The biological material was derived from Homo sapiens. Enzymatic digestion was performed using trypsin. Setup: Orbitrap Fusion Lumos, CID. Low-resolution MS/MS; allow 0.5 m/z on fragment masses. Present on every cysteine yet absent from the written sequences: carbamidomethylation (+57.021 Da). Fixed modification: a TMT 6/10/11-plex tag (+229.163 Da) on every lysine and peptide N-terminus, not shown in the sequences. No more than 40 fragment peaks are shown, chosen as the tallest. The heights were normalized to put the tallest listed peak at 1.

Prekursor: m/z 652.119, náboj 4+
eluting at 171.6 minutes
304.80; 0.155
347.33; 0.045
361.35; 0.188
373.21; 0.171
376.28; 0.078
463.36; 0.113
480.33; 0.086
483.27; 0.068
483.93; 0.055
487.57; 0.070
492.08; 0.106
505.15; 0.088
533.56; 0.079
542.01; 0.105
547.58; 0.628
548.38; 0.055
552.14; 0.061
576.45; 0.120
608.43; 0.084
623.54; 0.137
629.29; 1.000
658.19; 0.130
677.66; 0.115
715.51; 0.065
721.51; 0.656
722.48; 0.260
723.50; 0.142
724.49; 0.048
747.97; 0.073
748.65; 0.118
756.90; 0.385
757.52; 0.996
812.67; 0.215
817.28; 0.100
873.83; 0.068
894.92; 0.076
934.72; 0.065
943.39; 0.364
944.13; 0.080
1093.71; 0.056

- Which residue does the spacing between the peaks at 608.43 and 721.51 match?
  The gap is 113.08, which matches leucine or isoleucine (L/I), residue mass 113.08.

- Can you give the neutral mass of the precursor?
  That works out to 2604.447 Da: (m/z − 1.00728) × 4.

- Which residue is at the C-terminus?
  Lysine, K.

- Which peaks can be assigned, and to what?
  376.28	y1 +K
463.36	y2 +S
576.45	y3 +L
723.50	y4 +F
487.57	y6 2+ +LH
552.14	y7 2+ +E
658.19	y9 2+ +PD
756.90	y11 2+ +PT
505.15	y11 3+
943.39	y14 2+ +PFQ
629.29	y14 3+
480.33	b2 +LH
608.43	b3 +Q
304.80	b3 2+
721.51	b4 +L
361.35	b4 2+
483.27	b6 2+ +PF
1093.71	b7 +Q
547.58	b7 2+
817.28	b12 2+
677.66	b15 3+ +LHF
747.97	y11-H2O 2+
722.48	b4 isotope
724.49	y4 isotope

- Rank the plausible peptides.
  LHQLPFQPTPDELHFLSK
Conf.: 99%
Not ruled out: n/a

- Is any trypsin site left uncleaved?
  No missed sites.

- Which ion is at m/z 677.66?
  m/z 677.66, ion b15 3+, the first 15 residues (LHQLPFQPTPDELHF), charge 3+.